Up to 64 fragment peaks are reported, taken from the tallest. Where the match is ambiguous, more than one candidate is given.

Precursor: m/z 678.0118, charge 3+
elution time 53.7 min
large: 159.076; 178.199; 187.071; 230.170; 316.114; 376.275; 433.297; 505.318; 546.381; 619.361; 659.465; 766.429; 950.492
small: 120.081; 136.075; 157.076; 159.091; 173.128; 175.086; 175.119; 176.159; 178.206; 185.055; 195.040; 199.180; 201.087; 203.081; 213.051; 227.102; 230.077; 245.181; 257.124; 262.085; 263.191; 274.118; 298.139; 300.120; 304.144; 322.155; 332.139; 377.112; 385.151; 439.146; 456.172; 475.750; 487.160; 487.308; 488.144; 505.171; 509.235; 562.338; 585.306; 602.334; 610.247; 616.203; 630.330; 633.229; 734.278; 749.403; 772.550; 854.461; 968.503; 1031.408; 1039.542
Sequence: DNPEATQQM[Oxidation]NDLIIGK[TMT6plex] [secure]
Elemental formula: C82[13C]4H143N22[15N]O31S; Monoisotopic mass: 2031.0146 Da; Error: -0.5 ppm; Matched intensity: 45%; Source protein: E3 ubiquitin-protein ligase UBR4 (Ubr4, A2AN08); Order taken from the database: D1-N2, P3-E4, A5-M9, N10-D11
Fragment annotation:
213.051,b2-NH3
230.077,b2
230.170,tag ion
298.139,int PEA
376.275,y1
377.112,int M[Oxidation]ND
433.297,y2
439.146,b4-NH3
456.172,b4
505.171,int QM[Oxidation]ND
546.381,y3
610.247,b6-H2O
659.465,y4
772.550,y5
950.492,y15-NH3++
1031.408,b9

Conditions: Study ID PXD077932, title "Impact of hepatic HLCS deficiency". Derived from Mus musculus. Sample conditions: run type: fraction series; material: liver; genotype: Hlcs floxed; time: 24 h fasted; tmt mix: eGFP-injected control and iCre-injected Hlcs liver knockout; fraction: 24. Protease for the digest: trypsin. Precursors were fragmented using HCD; instrument: Orbitrap Fusion Lumos.